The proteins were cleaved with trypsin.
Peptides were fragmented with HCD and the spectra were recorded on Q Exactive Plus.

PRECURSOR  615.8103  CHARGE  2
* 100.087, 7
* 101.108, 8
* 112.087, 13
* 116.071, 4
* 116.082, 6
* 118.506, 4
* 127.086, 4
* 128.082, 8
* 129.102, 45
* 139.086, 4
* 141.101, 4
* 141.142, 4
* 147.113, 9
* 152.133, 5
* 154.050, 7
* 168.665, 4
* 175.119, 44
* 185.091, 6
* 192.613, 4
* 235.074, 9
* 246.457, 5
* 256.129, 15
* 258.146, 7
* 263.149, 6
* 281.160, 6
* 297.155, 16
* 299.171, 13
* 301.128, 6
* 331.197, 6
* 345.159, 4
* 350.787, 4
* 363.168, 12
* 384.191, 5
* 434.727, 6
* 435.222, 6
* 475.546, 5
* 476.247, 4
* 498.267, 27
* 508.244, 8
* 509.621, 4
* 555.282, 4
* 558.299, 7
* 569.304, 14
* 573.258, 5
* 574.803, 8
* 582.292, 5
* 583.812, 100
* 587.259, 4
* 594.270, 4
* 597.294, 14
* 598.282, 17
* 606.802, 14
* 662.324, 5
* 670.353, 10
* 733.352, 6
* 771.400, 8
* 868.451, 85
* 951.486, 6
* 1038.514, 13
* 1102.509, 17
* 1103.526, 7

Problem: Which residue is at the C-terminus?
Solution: That is arginine (R).

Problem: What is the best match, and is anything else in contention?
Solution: KSM[Oxidation]PTTAPPER (0.99)

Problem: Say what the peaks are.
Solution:
ion	m/z
a1	101.108
immonium R-NH3	112.087
y1	175.119
b3-CH4SO	299.171
b3-H2O	345.159
b3	363.168
y3-NH3	384.191
y8++	434.727
y9-CH4SO++	476.247
y4	498.267
y9++	508.244
y5	569.304
precursor-CH4SO++	583.812
precursor-H2O++	606.802
b6	662.324
y6	670.353
b7	733.352
y7	771.400
y8	868.451
y9-CH4SO	951.486
y10-CH4SO	1038.514
y10	1102.509